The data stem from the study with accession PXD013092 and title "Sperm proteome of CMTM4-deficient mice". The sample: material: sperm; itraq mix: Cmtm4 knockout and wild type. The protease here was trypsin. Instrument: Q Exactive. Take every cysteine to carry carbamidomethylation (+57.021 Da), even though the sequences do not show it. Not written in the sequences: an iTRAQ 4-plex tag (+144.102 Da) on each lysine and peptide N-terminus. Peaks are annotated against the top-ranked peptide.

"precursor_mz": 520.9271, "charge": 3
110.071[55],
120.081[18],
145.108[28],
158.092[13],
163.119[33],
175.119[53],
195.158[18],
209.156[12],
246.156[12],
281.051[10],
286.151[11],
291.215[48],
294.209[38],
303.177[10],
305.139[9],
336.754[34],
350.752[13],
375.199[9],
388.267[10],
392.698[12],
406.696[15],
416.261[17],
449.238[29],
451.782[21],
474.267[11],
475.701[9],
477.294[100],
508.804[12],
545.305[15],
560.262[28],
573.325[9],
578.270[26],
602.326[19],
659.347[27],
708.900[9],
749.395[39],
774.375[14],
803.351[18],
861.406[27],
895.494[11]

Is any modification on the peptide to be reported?
None to report.

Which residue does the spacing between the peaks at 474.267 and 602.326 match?
The spacing comes out at 128.059. That corresponds to glutamine (Q), residue mass 128.059.

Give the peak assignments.
y1 +R at 175.119, y3 +AE at 375.199, y4 +V at 474.267, y5 +Q at 602.326, y6 +F at 749.395, b1 +C at 305.139, b4 +VSS at 578.270, b6(2+) +PH at 406.696, y1-NH3 at 158.092, y2-H2O at 286.151, b4-H2O at 560.262, imm. H at 110.071, imm. F at 120.081, cleaved tag at 145.108

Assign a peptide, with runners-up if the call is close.
1) CVSSPHFQVAER | high, 99%

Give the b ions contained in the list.
b1, b4 and b6.

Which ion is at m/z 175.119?
m/z 175.119 corresponds to y1, i.e. the last residue (R), charge 1+.

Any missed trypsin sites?
Zero.